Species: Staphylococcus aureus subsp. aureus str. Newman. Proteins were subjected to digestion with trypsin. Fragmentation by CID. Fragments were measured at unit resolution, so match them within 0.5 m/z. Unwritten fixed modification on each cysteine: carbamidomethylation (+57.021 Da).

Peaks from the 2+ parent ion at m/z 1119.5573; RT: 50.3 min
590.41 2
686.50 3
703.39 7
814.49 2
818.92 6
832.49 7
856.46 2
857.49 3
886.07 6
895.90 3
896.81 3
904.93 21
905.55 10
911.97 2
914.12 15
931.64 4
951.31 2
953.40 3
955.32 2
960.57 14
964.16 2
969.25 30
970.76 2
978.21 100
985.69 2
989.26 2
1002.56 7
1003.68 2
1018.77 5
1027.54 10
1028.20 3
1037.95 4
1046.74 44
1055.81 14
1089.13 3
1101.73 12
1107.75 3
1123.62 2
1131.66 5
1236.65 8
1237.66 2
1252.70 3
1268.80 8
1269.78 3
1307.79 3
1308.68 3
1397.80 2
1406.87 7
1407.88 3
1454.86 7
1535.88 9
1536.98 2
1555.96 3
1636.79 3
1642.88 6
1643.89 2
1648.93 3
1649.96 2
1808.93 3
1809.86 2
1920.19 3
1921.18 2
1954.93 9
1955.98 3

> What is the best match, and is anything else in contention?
{"ALVPSGASTGEHEAVELRDGDK": "99%"}

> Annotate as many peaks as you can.
590.41	y5
686.50	y6-17
703.39	y6
814.49	y7-18
832.49	y7
857.49	y16^2
886.07	y17^2
931.64	y8
960.57	b19^2
969.25	y19-18^2
970.76	b11
978.21	y19^2
1002.56	y9
1003.68	y9 M+1
1027.54	y20^2
1046.74	b21^2
1107.75	b12
1131.66	y10
1236.65	b13
1237.66	b13 M+1
1268.80	y11
1269.78	y11 M+1
1307.79	b14
1308.68	b14 M+1
1397.80	y12
1406.87	b15
1407.88	b15 M+1
1454.86	y13
1535.88	b16
1536.98	b16 M+1
1555.96	y14
1642.88	y15
1643.89	y15 M+1
1648.93	b17
1649.96	b17 M+1
1920.19	b19
1921.18	b19 M+1
1954.93	y19
1955.98	y19 M+1

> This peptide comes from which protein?
Enolase (eno, A6QF85), residues 35 to 56.

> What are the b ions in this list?
b11, b12, b13, b14, b15, b16, b17, b19 and b21.

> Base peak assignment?
m/z 978.21 represents y19^2, namely the last 19 residues (PSGASTGEHEAVELRDGDK), charge 2+.